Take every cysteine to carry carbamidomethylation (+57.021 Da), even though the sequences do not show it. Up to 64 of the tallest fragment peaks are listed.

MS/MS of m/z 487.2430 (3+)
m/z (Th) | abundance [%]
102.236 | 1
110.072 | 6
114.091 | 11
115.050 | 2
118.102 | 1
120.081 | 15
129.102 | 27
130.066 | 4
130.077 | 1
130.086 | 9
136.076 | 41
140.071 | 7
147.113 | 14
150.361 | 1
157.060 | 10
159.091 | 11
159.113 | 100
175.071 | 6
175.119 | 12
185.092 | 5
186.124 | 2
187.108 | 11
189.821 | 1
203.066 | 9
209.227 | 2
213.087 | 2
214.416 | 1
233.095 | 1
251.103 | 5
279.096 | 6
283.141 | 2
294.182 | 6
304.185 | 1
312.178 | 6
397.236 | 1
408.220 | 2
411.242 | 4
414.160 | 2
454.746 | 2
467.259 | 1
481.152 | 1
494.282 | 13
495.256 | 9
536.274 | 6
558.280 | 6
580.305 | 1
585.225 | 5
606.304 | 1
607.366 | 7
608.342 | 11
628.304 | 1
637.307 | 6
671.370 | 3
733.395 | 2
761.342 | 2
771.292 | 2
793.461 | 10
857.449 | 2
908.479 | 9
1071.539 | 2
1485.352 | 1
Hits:
  SVSDYDGKLSNFK - 99%
PTMs: none
Elemental formula: C64H98N16O23
Share of listed intensity explained: 69%
Protein's organism: Homo sapiens
Precursor neutral mass: 1458.707 Da
Annotated peaks: 159.113 -> a2, 136.076 -> Imm-Y, 129.102 -> y1-18, 120.081 -> Imm-F, 147.113 -> y1, 187.108 -> b2, 608.342 -> y5, 793.461 -> y7, 908.479 -> y8, 130.086 -> y1-17, 495.256 -> y4, 203.066 -> int SD, 175.071 -> int SD-28, 279.096 -> int DY, 536.274 -> y9(2+), 294.182 -> y2, 637.307 -> y11(2+), 251.103 -> int DY-28, 186.124 -> int GK, 1071.539 -> y9, 454.746 -> y8(2+), 408.220 -> y3, 628.304 -> y11-18(2+), 397.236 -> y7(2+)

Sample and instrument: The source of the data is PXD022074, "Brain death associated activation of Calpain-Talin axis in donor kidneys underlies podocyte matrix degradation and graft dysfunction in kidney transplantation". The sample under study is from Homo sapiens. Experimental condition: run type: fraction series; material: kidney cortex biopsy, pooled; fraction: gel slice 12. Enzymatic digestion was performed using trypsin. Acquisition was done on Q Exactive HF.